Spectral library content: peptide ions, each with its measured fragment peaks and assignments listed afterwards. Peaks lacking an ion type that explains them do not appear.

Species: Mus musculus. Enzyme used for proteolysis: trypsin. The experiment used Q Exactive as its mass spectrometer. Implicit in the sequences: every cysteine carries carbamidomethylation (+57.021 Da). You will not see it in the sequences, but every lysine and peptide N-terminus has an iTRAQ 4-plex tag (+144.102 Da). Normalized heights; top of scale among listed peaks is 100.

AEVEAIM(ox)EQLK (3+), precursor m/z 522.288
* 101.071	4 Imm-Q
* 102.055	4 Imm-E
* 145.108	12 whole tag
* 216.146	4 b1
* 259.075	3 int(M(ox)E-H2O)
* 277.085	7 int(M(ox)E)
* 291.215	66 y1
* 317.193	5 a2
* 345.189	20 b2
* 404.299	48 y2
* 405.143	3 int(M(ox)EQ)
* 416.262	9 a3
* 444.257	27 b3
* 500.956	5 prec-CH4SO³⁺
* 514.347	7 y3-H2O
* 515.331	23 y3-NH3
* 532.358	10 y3
* 545.307	5 a4
* 573.300	65 b4
* 643.390	16 y4-H2O
* 644.337	100 b5
* 661.401	22 y4
* 744.438	14 y5-CH4SO
* 757.421	18 b6
* 808.435	6 y5
P(correct): 99%

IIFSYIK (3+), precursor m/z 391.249
* 120.081	19 Imm-F
* 136.076	81 Imm-Y
* 145.109	30 whole tag
* 230.198	13 a1
* 258.193	40 b1
* 274.188	2 y1-NH3
* 291.215	100 y1
* 343.283	3 a2
* 371.278	25 b2
* 404.299	42 y2
* 490.351	7 a3
* 518.347	9 b3
* 567.363	4 y3
* 577.385	2 a4
* 587.368	16 b4-H2O
* 605.379	3 b4
P(correct): 99%